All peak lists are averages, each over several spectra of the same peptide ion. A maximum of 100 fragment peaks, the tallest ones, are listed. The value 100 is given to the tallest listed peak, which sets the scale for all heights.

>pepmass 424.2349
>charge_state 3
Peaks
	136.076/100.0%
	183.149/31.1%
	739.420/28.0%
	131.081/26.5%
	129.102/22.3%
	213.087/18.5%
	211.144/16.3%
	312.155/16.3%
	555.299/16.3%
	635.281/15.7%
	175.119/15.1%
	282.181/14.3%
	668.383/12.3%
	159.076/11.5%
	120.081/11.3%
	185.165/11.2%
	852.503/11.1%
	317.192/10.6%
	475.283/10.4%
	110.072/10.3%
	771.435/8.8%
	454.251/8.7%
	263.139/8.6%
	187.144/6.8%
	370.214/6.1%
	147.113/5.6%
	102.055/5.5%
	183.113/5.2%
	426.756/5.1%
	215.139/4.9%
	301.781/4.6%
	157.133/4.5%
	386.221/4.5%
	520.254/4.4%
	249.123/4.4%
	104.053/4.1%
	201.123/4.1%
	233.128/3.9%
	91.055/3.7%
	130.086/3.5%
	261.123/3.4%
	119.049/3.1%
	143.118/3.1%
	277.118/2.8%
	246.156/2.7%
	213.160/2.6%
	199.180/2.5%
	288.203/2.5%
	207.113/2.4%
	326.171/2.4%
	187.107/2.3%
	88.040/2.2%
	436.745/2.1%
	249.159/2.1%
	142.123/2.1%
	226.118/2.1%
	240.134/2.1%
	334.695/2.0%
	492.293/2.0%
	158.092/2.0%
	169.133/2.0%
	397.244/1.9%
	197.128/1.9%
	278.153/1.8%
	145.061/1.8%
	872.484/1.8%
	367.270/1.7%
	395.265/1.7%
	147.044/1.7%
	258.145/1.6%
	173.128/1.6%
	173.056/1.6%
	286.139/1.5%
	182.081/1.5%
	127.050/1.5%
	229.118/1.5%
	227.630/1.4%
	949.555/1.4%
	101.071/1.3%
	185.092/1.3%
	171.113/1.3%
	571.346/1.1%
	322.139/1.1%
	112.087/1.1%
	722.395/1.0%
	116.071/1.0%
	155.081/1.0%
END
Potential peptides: {"SAYPLALTHAAR": 0.99}
PTMs: none; Share of listed intensity explained: 61%; Protein: 2-octaprenyl-6-methoxyphenol hydroxylase (ubiH, P25534); Position in protein: 264-275; Species: Escherichia coli
Assignments: 110.072 (immonium H), 112.087 (immonium R-NH3), 131.081 (a2), 136.076 (immonium Y), 158.092 (y1-NH3), 159.076 (b2), 175.119 (y1), 183.149 (internal-PL-CO), 187.144 (internal-LT-CO), 197.128 (internal-LT-H2O), 211.144 (internal-PL), 215.139 (internal-LT), 227.630 (y4++), 233.128 (internal-YP-CO), 246.156 (y2), 261.123 (internal-YP), 278.153 (y5++), 282.181 (internal-PLA), 317.192 (y3), 322.139 (b3), 334.695 (y6++), 370.214 (y7++), 395.265 (internal-PLAL), 426.756 (y8++), 454.251 (y4), 475.283 (y9++), 555.299 (y5), 668.383 (y6), 722.395 (y7-NH3), 739.420 (y7), 852.503 (y8), 949.555 (y9)

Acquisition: The sample originates from Escherichia coli. How were the ions fragmented? By HCD.